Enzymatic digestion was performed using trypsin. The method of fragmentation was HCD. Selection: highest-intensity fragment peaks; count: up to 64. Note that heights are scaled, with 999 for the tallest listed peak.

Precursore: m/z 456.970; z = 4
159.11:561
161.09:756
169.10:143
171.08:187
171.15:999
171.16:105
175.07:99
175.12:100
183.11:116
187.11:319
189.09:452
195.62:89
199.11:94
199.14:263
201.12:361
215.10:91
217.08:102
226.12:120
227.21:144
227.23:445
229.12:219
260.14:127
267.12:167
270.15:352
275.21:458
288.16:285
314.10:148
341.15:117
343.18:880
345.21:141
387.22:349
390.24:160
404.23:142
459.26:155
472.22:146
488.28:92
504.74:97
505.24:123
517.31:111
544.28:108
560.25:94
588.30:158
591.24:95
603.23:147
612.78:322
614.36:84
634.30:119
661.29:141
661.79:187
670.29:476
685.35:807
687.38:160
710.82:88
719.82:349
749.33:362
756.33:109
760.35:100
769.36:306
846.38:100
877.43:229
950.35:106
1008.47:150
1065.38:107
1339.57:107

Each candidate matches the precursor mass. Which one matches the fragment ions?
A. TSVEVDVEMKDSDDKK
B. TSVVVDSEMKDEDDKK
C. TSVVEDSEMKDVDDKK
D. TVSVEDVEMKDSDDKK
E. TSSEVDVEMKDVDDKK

It's B: TSVVVDSEMKDEDDKK.

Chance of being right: 0.99
Fragment annotation: 275.21 is y(2) | 390.24 is y(3) | 195.62 is y(3)++ | 634.30 is y(5) | 749.33 is y(6) | 877.43 is y(7) | 1008.47 is y(8) | 504.74 is y(8)++ | 612.78 is y(10)++ | 1339.57 is y(11) | 670.29 is y(11)++ | 719.82 is y(12)++ | 769.36 is y(13)++ | 189.09 is b(2) | 288.16 is b(3) | 387.22 is b(4) | 560.25 is b(15)+++ | 187.11 is y(3)-NH3++ | 661.29 is y(11)-H2O++ | 710.82 is y(12)-H2O++ | 760.35 is y(13)-H2O++ | 171.08 is b(2)-H2O | 270.15 is b(3)-H2O | 161.09 is a(2) | 171.15 is internal VV-CO | 199.14 is internal VV | 215.10 is internal VD | 217.08 is internal SE | 260.14 is internal MK | 661.79 is y(11)-H2O++ isotope